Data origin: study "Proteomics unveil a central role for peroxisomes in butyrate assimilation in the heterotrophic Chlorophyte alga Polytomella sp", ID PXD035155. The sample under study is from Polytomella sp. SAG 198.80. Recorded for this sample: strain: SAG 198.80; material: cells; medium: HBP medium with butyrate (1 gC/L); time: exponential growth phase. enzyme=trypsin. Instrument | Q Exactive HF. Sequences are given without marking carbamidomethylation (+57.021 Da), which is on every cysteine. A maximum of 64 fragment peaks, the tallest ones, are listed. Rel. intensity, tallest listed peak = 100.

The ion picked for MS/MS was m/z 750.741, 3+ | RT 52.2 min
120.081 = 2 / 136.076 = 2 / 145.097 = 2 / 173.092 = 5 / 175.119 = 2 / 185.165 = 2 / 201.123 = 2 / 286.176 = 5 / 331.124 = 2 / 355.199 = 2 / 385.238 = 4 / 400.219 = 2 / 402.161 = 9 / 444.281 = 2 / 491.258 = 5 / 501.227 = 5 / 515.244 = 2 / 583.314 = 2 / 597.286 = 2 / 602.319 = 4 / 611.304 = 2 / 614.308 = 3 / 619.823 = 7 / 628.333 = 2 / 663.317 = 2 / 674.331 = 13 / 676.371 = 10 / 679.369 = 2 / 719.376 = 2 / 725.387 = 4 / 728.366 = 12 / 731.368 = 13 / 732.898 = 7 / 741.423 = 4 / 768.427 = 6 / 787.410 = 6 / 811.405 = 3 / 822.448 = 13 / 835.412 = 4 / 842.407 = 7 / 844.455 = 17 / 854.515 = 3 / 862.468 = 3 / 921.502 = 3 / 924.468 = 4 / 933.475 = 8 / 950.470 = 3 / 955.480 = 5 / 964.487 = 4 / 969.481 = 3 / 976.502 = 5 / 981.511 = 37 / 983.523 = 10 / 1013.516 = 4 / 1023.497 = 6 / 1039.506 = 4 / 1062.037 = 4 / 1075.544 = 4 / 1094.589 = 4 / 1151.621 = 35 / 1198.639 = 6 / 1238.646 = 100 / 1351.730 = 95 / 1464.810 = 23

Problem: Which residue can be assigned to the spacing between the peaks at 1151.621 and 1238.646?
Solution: Peak-to-peak difference 87.025; matches serine (S), residue mass 87.032.

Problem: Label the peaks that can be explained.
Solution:
ion	m/z
y1	175.119
y5	602.319
y6	731.368
y7	844.455
y8	981.511
y8^2	491.258
y9	1094.589
y10	1151.621
y11	1238.646
y11^2	619.823
y12	1351.730
y12^2	676.371
y13	1464.810
y13^2	732.898
y14^2	768.427
y17^2	933.475
b2	173.092
b3	286.176
b4	385.238
y8-17	964.487
y11-17^2	611.304
y17-18^2	924.468
b6-18	583.314
a2	145.097
int IS	201.123
int DTN	331.124
int TNAI	400.219
int DTNA	402.161

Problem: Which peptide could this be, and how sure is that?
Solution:
1) TAIVDTNAIISGLHLENLAER [99%]

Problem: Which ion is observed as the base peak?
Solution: The peak at m/z 1238.646 is the ion y11, which here means the last 11 residues (SGLHLENLAER), charge 1+.